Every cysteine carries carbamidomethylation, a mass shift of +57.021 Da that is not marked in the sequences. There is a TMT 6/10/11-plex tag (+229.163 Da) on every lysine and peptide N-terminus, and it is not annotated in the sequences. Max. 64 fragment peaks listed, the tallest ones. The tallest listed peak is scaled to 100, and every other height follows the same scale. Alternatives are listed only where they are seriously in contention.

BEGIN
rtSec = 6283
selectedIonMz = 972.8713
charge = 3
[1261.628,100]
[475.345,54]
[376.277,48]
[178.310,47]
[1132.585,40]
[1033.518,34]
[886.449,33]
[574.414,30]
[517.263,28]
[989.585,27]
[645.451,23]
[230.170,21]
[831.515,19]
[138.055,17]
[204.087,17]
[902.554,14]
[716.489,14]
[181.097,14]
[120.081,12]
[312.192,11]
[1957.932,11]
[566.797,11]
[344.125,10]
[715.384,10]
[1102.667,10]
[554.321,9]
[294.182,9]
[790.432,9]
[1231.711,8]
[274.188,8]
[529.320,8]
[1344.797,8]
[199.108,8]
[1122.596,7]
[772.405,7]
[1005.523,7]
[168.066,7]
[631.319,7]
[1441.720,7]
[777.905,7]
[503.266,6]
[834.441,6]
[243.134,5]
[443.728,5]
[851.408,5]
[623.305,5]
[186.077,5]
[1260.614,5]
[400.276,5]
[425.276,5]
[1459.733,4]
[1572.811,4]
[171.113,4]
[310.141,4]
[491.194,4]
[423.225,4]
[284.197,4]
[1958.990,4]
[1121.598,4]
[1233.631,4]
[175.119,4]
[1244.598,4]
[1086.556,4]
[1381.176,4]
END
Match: AVEGEGNFVEPTIIEISADAAVVK (prob. 99%)
Theoretical neutral mass: 2915.5897 Da | Error: +0.8 ppm | Matched intensity: 71% | Protein: Aldehyde dehydrogenase family 7 member B4 (ALDH7B4, Q9SYG7) | Organism: Arabidopsis thaliana | Neutral mass: 2915.592 Da | Residues whose order the peaks leave open: A1-V2, G4-E5, P11-T12
Peak identities:
376.277	y1
475.345	y2
574.414	y3
645.451	y4
716.489	y5
831.515	y6
902.554	y7
989.585	y8
1102.667	y9
1231.711	y10
1344.797	y11
400.276	b2
529.320	b3
715.384	b5
772.405	b6
886.449	b7
1033.518	b8
1132.585	b9
1261.628	b10
1459.733	b12
1572.811	b13
1244.598	b10-NH3
1441.720	b12-H2O
1005.523	a8
1233.631	a10
171.113	internal AV
181.097	internal PT-H2O
199.108	internal PT
243.134	internal IE
294.182	internal PTI-H2O
312.192	internal PTI
425.276	internal PTII
554.321	internal PTIIE
120.081	imm. F
230.170	tag ion

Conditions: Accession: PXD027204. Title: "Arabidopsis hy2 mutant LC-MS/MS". Derived from Arabidopsis thaliana. Sample details: strain: Col-4; material: seedlings; genotype: wild type; medium: half-strength Murashige and Skoog, 1% sucrose, agar; fraction: 5. enzyme=trypsin. Instrument: Orbitrap Fusion Lumos, HCD.